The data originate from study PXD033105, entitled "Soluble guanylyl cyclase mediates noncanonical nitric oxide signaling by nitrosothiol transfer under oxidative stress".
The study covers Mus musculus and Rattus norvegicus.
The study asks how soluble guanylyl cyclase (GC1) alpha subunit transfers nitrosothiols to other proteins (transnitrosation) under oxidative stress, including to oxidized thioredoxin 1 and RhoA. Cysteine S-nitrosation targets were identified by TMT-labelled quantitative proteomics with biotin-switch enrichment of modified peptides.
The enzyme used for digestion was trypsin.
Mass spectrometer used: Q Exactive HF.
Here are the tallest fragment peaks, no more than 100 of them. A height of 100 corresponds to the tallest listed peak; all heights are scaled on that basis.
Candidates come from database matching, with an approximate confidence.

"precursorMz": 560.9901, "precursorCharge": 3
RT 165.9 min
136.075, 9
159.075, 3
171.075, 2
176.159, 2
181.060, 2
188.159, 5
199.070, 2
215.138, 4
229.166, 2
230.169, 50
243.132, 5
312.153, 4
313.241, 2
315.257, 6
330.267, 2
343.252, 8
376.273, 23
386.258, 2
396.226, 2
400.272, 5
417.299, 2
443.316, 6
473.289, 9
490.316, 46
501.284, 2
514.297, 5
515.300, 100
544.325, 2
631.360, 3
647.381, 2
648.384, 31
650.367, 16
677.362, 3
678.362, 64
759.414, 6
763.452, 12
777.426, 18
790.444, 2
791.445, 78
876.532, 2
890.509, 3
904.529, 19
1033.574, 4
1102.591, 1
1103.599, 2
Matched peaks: {"y1": 376.273, "y2": 490.316, "y4": 648.384, "y5": 777.426, "y6": 890.509, "b1": 343.252, "b2": 400.272, "b3": 515.300, "b4": 678.362, "b5": 791.445, "b6": 904.529, "b7": 1033.574, "y2-NH3": 473.289, "y3-NH3": 544.325, "y4-NH3": 631.360, "y5-H2O": 759.414, "b8-H2O": 1102.591, "a1": 315.257, "a4": 650.367, "a5": 763.452, "a6": 876.532, "int(SA)": 159.075, "int(LE-CO)": 215.138, "int(LE)": 243.132, "immonium Y": 136.075, "intact tag": 230.169}
Call: (+229.16)-LGDYLLESANK(+229.16)
Match probability: 0.99
Also possible: -
Molecular formula: C70[13C]8H127N15[15N]2O23; Monoisotopic mass: 1679.9500 Da; Precursor error: -0.9 ppm; Cleavages seen: 9 of 10; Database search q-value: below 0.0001; From protein: Plasminogen activator inhibitor 2 type A (Serpinb2, P29524); Protein positions: 119-129